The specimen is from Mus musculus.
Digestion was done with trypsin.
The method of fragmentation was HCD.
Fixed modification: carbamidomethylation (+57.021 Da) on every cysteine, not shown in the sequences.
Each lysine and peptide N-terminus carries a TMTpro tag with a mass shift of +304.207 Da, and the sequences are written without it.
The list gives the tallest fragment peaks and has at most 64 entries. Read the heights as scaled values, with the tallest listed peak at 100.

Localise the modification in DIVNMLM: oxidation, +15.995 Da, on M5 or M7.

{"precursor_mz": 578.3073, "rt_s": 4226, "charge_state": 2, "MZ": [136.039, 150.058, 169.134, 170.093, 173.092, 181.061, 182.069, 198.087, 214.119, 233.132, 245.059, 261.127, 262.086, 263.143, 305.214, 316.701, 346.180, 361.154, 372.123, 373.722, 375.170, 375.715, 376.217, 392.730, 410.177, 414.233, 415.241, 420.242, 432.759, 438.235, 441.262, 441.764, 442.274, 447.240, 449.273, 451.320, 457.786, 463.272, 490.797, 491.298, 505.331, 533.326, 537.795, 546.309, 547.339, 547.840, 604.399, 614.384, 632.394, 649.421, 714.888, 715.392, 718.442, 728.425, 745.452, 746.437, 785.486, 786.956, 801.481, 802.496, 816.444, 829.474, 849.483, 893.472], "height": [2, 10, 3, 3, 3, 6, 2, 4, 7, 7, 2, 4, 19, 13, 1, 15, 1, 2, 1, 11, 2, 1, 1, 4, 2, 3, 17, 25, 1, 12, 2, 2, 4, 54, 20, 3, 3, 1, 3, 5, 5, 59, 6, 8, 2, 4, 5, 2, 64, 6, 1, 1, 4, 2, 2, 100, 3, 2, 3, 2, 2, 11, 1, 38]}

M5 carries the modification: DIVNM(+15.99)LM. Looking at y(1) at 150.058, y(2) at 263.143 and b(5) at 893.472, the match is with M5, not with M7.

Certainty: confident
Identified fragments: 746.437 -> b(4) | 632.394 -> b(3) | 533.326 -> b(2) | 893.472 -> b(5) | 420.242 -> b(1) | 262.086 -> int(NM(+15.99)) | 263.143 -> y(2) | 829.474 -> b(5)-CH4SO | 150.058 -> y(1) | 546.309 -> precursor-CH4SO++ | 214.119 -> int(VN) | 233.132 -> int(M(+15.99)L-CO) | 604.399 -> a(3) | 505.331 -> a(2) | 261.127 -> int(M(+15.99)L) | 718.442 -> a(4) | 375.170 -> int(NM(+15.99)L) | 361.154 -> int(VNM(+15.99)) | 410.177 -> y(3) | 728.425 -> b(4)-H2O | 614.384 -> b(3)-H2O | 305.214 -> intact tag | 346.180 -> y(3)-CH4SO